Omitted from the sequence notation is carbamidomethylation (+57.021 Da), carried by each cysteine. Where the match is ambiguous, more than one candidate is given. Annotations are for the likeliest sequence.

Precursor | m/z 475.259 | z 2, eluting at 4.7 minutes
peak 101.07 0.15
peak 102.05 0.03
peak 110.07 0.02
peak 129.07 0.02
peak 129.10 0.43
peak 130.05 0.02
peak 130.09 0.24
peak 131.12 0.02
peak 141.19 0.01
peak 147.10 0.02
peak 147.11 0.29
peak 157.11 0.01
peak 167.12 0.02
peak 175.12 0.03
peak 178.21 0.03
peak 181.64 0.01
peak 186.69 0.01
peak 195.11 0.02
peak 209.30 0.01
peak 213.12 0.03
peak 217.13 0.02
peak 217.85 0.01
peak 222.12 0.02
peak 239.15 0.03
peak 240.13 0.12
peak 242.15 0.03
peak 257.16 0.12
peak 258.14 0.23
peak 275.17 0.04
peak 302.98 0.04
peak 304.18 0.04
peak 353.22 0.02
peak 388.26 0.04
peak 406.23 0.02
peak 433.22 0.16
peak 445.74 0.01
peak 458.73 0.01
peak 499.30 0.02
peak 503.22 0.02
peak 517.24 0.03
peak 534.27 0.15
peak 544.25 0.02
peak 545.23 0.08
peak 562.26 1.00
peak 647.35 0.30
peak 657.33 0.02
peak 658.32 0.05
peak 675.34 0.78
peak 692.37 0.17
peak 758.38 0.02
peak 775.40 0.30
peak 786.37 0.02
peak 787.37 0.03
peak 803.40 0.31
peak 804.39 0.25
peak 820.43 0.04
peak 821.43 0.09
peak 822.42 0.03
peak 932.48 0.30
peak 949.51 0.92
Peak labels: {"y1 +K": 147.11, "y2 +Q": 275.17, "y3 +L": 388.26, "b2 +RF": 304.18, "b3 +E": 433.22, "b4 +E": 562.26, "b5 +L": 675.34, "b6 +Q": 803.40, "y1-H2O": 129.10, "y1-NH3": 130.09, "y2-H2O": 257.16, "y2-NH3": 258.14, "b4-H2O": 544.25, "b4-NH3": 545.23, "b5-H2O": 657.33, "b5-NH3": 658.32, "b6-NH3": 786.37, "a4": 534.27, "a5": 647.35, "a6": 775.40, "precursor": 949.51, "int. LQ": 242.15, "immonium Q": 101.07, "immonium E": 102.05}
Top candidate: RFEELQK
Estimated probability: 0.99
Chemical formula: C42H68N12O13 | Matched intensity: 79% | Cleavages seen: 5 of 6 | Measured neutral mass: 948.503 Da

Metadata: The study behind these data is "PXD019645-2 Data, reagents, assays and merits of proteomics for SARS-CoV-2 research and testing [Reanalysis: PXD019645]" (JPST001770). The proteins had been digested by trypsin. Instrument: Orbitrap Fusion Lumos.